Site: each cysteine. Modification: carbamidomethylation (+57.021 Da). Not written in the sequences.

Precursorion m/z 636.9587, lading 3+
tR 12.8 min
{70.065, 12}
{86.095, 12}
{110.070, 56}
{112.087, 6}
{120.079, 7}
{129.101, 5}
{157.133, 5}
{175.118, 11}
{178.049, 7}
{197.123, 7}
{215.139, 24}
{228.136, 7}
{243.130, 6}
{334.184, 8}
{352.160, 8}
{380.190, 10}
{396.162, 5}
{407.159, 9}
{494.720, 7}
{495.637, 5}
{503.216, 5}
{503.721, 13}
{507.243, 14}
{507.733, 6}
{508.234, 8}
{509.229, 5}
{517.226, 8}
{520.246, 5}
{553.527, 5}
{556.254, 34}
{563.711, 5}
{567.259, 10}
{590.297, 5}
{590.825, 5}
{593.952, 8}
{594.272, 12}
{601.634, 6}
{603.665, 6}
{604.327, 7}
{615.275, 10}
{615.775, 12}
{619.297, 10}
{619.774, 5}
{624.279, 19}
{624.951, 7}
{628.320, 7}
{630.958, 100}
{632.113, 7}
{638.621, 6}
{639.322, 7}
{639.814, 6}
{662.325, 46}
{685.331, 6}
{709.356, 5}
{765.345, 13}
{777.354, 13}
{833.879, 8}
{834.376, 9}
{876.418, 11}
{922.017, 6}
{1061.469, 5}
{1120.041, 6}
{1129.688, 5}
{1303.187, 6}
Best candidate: ELHCDQLHVDPENFR
Estimated probability: 99%
PTMs: only the fixed ones
Calculated mass: 1907.8584 Da
Precursor mass error: -2.2 ppm
Precursor neutral mass: 1907.854 Da
Residues whose order the peaks leave open: E1-L2, D5-L7, P11-F14
Fragment assignments:
{70.065, 12} imm P
{86.095, 12} imm L/I
{110.070, 56} imm H
{112.087, 6} imm R-NH3
{120.079, 7} imm F
{129.101, 5} n/a
{157.133, 5} n/a
{175.118, 11} y1
{178.049, 7} n/a
{197.123, 7} n/a
{215.139, 24} a2
{228.136, 7} n/a
{243.130, 6} b2
{334.184, 8} n/a
{352.160, 8} int. HVD
{380.190, 10} b3
{396.162, 5} n/a
{407.159, 9} n/a
{494.720, 7} n/a
{495.637, 5} n/a
{503.216, 5} n/a
{503.721, 13} n/a
{507.243, 14} y8++
{507.733, 6} n/a
{508.234, 8} b8-H2O++
{509.229, 5} n/a
{517.226, 8} b8++
{520.246, 5} n/a
{553.527, 5} n/a
{556.254, 34} y13+++
{563.711, 5} n/a
{567.259, 10} n/a
{590.297, 5} n/a
{590.825, 5} n/a
{593.952, 8} n/a
{594.272, 12} n/a
{601.634, 6} n/a
{603.665, 6} n/a
{604.327, 7} n/a
{615.275, 10} b10-H2O++
{615.775, 12} b10-NH3++
{619.297, 10} y10-NH3++
{619.774, 5} n/a
{624.279, 19} b10++
{624.951, 7} n/a
{628.320, 7} n/a
{630.958, 100} parent-H2O+++
{632.113, 7} n/a
{638.621, 6} n/a
{639.322, 7} n/a
{639.814, 6} n/a
{662.325, 46} y5
{685.331, 6} y11++
{709.356, 5} n/a
{765.345, 13} y12++
{777.354, 13} y6
{833.879, 8} y13++
{834.376, 9} y13++ M+1
{876.418, 11} y7
{922.017, 6} n/a
{1061.469, 5} n/a
{1120.041, 6} n/a
{1129.688, 5} n/a
{1303.187, 6} n/a

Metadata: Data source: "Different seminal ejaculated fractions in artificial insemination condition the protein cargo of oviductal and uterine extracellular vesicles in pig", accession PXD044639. Organism of origin: Sus scrofa domesticus. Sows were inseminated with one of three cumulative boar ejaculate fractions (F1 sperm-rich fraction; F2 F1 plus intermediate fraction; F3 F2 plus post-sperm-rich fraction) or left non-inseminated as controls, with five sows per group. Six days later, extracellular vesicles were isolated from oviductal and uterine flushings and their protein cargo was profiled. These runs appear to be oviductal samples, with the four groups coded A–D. Oviductal flushing EVs isolated by serial ultracentrifugation; in-solution trypsin digestion with ProteaseMax, DTT/IAA; AdvanceBio Peptide Mapping C18 column, 0–40% acetonitrile gradient; Agilent 6550 Q-TOF, positive ESI, auto MS/MS. Experimental condition: strain: Large White x Landrace crossbred sows; time: day 6 after onset of estrus or insemination; method: Agilent 6550 Q-TOF, reversed-phase C18, positive ESI, auto MS/MS. enzyme=trypsin. Peptides were fragmented with CID.